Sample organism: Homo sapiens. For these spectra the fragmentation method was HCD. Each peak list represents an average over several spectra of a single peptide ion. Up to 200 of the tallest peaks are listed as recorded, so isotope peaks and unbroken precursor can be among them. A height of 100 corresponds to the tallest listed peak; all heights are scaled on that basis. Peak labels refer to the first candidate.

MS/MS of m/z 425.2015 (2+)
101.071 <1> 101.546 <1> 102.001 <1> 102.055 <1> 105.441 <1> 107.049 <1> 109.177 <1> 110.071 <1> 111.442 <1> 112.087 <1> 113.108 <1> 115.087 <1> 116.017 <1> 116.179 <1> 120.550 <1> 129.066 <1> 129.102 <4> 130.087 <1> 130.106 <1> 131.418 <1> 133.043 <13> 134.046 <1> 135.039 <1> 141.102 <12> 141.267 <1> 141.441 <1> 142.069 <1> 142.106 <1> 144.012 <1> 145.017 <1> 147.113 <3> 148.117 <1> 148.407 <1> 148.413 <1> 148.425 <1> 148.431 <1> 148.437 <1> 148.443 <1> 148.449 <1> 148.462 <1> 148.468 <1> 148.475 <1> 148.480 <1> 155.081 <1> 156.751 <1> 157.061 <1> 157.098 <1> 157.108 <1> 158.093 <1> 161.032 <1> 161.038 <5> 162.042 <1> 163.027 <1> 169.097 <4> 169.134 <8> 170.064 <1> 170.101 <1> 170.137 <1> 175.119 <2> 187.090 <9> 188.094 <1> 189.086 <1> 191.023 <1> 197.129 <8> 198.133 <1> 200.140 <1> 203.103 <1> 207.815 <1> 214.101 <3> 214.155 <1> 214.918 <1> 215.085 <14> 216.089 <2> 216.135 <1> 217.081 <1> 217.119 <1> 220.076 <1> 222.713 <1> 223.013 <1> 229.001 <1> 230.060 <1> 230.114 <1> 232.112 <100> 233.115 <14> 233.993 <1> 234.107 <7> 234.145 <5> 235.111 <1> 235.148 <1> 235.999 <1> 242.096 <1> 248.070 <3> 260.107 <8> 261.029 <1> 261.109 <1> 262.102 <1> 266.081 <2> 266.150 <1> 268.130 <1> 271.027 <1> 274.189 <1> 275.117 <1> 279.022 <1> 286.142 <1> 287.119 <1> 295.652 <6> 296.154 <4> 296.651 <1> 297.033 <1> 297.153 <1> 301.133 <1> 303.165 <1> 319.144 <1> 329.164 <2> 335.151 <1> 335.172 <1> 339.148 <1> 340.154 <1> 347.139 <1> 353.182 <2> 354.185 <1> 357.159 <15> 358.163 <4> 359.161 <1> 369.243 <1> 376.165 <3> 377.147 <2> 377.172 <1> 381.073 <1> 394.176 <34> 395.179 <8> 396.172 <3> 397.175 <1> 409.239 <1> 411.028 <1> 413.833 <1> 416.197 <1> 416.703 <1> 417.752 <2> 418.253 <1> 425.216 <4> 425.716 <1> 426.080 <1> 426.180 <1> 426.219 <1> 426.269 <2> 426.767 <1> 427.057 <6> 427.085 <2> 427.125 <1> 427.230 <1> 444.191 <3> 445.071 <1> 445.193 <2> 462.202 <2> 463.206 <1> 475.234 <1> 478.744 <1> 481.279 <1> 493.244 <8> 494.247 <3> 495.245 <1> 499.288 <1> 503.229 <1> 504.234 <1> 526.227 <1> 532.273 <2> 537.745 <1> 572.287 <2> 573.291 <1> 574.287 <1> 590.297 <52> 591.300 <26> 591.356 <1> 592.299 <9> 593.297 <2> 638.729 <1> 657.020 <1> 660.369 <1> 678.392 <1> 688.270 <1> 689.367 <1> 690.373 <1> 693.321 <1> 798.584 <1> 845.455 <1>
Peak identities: y_1 at 147.113, y_2 at 234.145, y_3 at 394.176, y_4 at 493.244, y_5 at 590.297, y_5(2+) at 295.652, y_6 at 689.367, b_2 at 260.107, b_3 at 357.159, y_1-H2O at 129.102, y_1-NH3 at 130.087, y_2-H2O at 216.135, y_2-NH3 at 217.119, y_3-H2O at 376.165, y_3-NH3 at 377.147, y_4-H2O at 475.234, y_5-H2O at 572.287, b_2-H2O at 242.096, b_3-H2O at 339.148, a_1 at 133.043, a_2 at 232.112, a_3 at 329.164, p-H2O(2+) at 416.197, int. VP-CO at 169.134, int. VP at 197.129, int. C[Carbamidomethyl]S-CO at 220.076, int. C[Carbamidomethyl]S-H2O at 230.060, int. C[Carbamidomethyl]S at 248.070, int. VC[Carbamidomethyl]S at 347.139, int. PVC[Carbamidomethyl]S at 444.191, y_1-H2O 13C at 130.106, a_1 13C at 134.046, y_1 13C at 148.117, int. VP-CO 13C at 170.137, int. VP 13C at 198.133, a_2 13C at 233.115, y_2 13C at 235.148, b_2 13C at 261.109, y_5(2+) 13C at 296.154, y_5(2+) 13C2 at 296.651, y_5(2+) 13C3 at 297.153, b_3-H2O 13C at 340.154, b_3 13C at 358.163, b_3 13C2 at 359.161, y_3-H2O 13C at 377.172, y_3 13C at 395.179, p-H2O(2+) 13C at 416.703, int. PVC[Carbamidomethyl]S 13C at 445.193, y_4 13C at 494.247, y_4 13C2 at 495.245, y_5-H2O 13C at 573.291, y_5-H2O 13C2 at 574.287, y_5 13C at 591.300, y_5 13C2 at 592.299, y_5 13C3 at 593.297
Best match: C[Carbamidomethyl]VPVC[Carbamidomethyl]SK, 99%
Mods: carbamidomethylation on C1 and carbamidomethylation on C5; Molecular formula: C34H60N10O11S2; Theoretical neutral mass: 848.3884 Da; Matched intensity: 73%; Bond coverage: 6 of 6; From protein: Keratin-associated protein 10-10 (KRTAP10-10, P60014); Position in protein: 147-153; Organism: Homo sapiens